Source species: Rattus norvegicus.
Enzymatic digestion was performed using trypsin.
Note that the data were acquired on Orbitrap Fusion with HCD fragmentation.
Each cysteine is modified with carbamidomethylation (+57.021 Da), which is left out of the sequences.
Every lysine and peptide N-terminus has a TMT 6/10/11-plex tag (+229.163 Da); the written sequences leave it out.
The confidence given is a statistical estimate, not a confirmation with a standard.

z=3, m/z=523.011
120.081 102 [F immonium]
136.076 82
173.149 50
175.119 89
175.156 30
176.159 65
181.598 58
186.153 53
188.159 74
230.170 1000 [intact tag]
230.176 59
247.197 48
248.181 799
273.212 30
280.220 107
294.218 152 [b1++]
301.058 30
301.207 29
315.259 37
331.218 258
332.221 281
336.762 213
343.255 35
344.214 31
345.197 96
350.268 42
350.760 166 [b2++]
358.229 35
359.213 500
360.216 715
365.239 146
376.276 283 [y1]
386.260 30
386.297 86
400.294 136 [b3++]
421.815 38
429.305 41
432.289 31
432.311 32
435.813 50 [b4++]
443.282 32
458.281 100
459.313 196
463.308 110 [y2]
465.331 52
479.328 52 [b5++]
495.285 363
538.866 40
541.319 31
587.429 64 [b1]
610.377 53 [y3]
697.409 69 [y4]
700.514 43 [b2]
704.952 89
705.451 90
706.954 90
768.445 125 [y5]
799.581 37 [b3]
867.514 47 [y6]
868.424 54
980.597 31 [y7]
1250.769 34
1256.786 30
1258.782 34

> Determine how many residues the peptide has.
8 residues.

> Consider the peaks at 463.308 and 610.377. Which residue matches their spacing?
With a residue mass of 147.068, phenylalanine (F) matches the gap of 147.069.

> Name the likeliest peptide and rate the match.
KIVASFSK (confidence 99%)

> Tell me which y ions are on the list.
y1, y2, y3, y4, y5, y6 and y7.

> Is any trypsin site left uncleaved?
1; cleavage was missed after K1.

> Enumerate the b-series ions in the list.
b1, b2, b3, b4 and b5.

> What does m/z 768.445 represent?
That's y5 at m/z 768.445, in other words the last 5 residues (ASFSK), charge 1+.